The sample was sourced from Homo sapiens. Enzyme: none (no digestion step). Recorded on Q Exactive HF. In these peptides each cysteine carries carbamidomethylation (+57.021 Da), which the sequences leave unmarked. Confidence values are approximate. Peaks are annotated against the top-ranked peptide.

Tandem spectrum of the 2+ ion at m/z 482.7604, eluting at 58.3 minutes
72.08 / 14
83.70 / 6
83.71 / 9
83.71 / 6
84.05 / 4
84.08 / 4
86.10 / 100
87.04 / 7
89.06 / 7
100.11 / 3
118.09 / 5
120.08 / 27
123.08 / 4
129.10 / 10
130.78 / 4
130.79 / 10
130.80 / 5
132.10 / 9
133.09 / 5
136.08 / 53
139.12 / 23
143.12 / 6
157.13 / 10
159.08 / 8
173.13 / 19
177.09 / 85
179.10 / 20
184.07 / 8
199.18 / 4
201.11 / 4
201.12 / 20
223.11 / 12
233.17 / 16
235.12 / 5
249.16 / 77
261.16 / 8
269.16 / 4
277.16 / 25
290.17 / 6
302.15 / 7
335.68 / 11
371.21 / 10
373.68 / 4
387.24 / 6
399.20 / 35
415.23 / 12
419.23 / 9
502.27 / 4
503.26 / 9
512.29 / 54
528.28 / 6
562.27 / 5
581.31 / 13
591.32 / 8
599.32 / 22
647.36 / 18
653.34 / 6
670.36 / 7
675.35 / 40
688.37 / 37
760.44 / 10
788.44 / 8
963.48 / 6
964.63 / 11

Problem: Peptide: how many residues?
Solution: Residues: 9.

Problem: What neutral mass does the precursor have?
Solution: 963.506 Da; that is (m/z − 1.00728) times 2.

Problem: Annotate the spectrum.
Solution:
m/z 177.09: y2 +SA
m/z 290.17: y3 +L
m/z 591.32: y6 +PGF
m/z 688.37: y7 +P
m/z 277.16: b2 +YL
m/z 528.28: b5 +PPG
m/z 675.35: b6 +F
m/z 788.44: b7 +L
m/z 159.08: y2-H2O
m/z 419.23: y4-H2O
m/z 670.36: y7-H2O
m/z 249.16: a2
m/z 647.36: a6
m/z 760.44: a7
m/z 173.13: internal LS-CO
m/z 201.12: internal LS
m/z 233.17: internal FL-CO
m/z 261.16: internal FL
m/z 302.15: internal PGF
m/z 399.20: internal PPGF
m/z 415.23: internal PGFL
m/z 502.27: internal PGFLS
m/z 512.29: internal PPGFL
m/z 599.32: internal PPGFLS
m/z 86.10: L/I immonium
m/z 120.08: F immonium
m/z 136.08: Y immonium

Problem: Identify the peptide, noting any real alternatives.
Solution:
#1 YLPPGFLSA 0.99

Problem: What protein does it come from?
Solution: Sterol regulatory element-binding protein 1 (SREBF1, P36956), residues 1096 to 1104.